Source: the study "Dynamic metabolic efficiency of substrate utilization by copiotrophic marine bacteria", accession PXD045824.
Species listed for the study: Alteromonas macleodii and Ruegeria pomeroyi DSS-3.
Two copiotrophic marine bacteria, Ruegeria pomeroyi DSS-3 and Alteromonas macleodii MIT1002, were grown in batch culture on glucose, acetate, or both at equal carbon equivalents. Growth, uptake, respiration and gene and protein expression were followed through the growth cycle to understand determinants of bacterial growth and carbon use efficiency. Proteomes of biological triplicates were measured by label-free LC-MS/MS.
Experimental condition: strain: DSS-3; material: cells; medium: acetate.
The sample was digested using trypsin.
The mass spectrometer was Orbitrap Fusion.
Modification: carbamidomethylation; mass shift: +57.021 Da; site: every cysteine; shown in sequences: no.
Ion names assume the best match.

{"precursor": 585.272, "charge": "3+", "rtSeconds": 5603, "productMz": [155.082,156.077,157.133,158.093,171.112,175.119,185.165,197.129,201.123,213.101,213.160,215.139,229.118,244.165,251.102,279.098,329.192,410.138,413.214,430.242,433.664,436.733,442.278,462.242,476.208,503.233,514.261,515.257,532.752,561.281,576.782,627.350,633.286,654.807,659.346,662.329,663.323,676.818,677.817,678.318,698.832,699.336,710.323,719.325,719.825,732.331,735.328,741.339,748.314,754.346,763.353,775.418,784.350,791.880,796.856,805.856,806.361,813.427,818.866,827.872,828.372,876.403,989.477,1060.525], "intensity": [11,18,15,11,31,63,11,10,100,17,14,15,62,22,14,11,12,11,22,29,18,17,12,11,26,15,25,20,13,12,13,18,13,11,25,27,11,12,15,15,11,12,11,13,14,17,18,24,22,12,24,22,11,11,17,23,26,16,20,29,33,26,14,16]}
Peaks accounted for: 158.093: y1-NH3, 175.119: y1, 201.123: a2, 229.118: b2, 413.214: y4-NH3, 430.242: y4, 561.281: y5, 662.329: y6, 698.832: y13^2+, 699.336: y13^2+ isotope, 754.346: y14-H2O^2+, 763.353: y14^2+, 775.418: y7, 818.866: y15-H2O^2+, 827.872: y15^2+, 828.372: y15^2+ isotope
What it could be:
#1 VEEAEGVNLITMPGTR + a calcium ion in place of two protons (+37.947 Da) (site open) | 0.90
Source protein: Oligopeptide/dipeptide ABC transporter, periplasmic substrate-binding protein (SPO3774, Q5LLZ1)
Protein's organism: Ruegeria pomeroyi